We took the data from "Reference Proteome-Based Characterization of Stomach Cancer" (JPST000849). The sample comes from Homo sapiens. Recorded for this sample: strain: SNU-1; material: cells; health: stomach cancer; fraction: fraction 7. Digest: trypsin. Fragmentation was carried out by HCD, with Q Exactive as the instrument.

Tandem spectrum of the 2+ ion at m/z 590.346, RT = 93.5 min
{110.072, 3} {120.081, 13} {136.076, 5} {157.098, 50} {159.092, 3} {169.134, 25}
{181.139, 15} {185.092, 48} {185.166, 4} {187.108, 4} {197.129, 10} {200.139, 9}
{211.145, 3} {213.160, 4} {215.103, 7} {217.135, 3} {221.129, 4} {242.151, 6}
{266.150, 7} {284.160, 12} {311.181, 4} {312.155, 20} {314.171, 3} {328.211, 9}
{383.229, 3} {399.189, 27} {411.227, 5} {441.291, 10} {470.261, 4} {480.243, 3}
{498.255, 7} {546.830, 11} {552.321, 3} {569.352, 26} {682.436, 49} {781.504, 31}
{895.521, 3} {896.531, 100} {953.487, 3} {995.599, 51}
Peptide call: SPVDVLQIFR(+6)
How sure: very high
Modified residues: a heavy SILAC label on R10
Chemical formula: C48[13C]6H88N14O15
Bonds covered: 9 of 9
Order not fixed by the main ion series: none
Ions assigned: 181.139 y(1) | 328.211 y(2) | 441.291 y(3) | 569.352 y(4) | 682.436 y(5) | 781.504 y(6) | 896.531 y(7) | 995.599 y(8) | 546.830 y(9)^2 | 185.092 b(2) | 284.160 b(3) | 399.189 b(4) | 498.255 b(5) | 311.181 y(2)-NH3 | 552.321 y(4)-NH3 | 266.150 b(3)-H2O | 480.243 b(5)-H2O | 157.098 a(2) | 470.261 a(5) | 169.134 PV-CO internal | 185.166 VL-CO internal | 187.108 VD-CO internal | 197.129 PV internal | 213.160 VL internal | 215.103 VD internal | 242.151 LQ internal | 312.155 PVD internal | 314.171 VDV internal | 411.227 PVDV internal | 120.081 imm. F